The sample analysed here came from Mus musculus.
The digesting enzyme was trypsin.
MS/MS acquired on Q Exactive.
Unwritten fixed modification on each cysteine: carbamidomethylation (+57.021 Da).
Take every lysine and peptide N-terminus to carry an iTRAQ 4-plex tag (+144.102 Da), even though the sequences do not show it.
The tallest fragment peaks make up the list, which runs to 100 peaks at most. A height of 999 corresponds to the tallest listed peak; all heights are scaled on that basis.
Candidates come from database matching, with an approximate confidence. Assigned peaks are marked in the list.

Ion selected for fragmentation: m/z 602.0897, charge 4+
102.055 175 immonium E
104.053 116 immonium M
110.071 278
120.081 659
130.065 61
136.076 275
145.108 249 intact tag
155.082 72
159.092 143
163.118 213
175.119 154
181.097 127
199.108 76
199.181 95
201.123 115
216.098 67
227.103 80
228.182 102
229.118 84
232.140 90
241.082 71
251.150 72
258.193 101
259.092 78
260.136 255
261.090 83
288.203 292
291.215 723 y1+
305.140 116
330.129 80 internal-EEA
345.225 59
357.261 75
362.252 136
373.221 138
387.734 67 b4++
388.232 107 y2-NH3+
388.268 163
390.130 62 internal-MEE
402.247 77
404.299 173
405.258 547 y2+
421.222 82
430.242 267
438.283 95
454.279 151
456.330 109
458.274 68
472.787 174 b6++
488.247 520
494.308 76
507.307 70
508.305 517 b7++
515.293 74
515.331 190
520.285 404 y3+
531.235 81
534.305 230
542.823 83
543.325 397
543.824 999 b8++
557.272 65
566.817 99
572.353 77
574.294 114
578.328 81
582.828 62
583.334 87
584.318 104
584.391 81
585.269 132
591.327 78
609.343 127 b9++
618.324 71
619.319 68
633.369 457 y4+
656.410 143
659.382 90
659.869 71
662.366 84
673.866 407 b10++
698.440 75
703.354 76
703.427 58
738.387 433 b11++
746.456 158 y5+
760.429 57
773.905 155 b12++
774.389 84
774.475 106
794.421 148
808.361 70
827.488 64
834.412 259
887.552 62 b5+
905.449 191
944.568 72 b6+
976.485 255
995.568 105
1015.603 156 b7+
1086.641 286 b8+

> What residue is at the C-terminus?
Lysine, symbol K.

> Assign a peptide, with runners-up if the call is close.
KIEDLGAAMEEALILDNK
Estimated confidence: secure, 99%

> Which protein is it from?
Spectrin alpha chain, non-erythrocytic 1 (Sptan1, P16546), residues 2264 to 2281.

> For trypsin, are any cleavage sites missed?
The enzyme failed to cut after K1, giving a count of 1.

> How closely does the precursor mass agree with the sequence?
The calculated m/z is 602.0885, so the error is +2.0 ppm.

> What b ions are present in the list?
b4, b5, b6, b7, b8, b9, b10, b11 and b12.